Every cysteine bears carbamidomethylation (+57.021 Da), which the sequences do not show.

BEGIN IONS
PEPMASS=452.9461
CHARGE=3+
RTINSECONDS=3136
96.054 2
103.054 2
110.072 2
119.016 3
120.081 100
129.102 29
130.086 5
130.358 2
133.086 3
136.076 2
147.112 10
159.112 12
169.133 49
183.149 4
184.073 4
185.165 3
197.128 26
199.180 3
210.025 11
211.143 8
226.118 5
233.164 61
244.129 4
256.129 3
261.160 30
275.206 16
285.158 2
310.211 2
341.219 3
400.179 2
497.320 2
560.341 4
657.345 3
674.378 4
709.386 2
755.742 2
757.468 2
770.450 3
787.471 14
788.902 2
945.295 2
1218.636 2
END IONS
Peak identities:
- 147.11: y1 +K
- 275.21: y2 +K
- 560.34: y5 +GLD
- 674.38: y6 +N
- 787.47: y7 +L
- 261.16: b2 +FL
- 129.10: y1-H2O
- 130.09: y1-NH3
- 657.35: y6-NH3
- 770.45: y7-NH3
- 233.16: a2
- 169.13: internal-PV-CO
- 183.15: internal-IP-CO
- 197.13: internal-PV
- 211.14: internal-IP
- 244.13: internal-DK
- 310.21: internal-IPV
- 400.18: internal-NGLD
- 120.08: immonium F
Peptide: FLIPVLNGLDKK - confident, 99%
PTMs: none
Formula: C65H109N15O16
Theoretical neutral mass: 1355.8177 Da
Share of listed intensity explained: 83%
Bond coverage: 6 of 11
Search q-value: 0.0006
Taxon: Xenopus laevis
Neutral mass: 1355.816 Da

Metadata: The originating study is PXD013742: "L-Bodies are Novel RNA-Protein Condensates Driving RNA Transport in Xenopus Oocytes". Taxon: Xenopus laevis. Sample conditions: material: oocyte lysate, cross-linked, size-exclusion void-volume fractions; time: stage II oocyte. Digestion protease: trypsin. Which instrument? Q Exactive.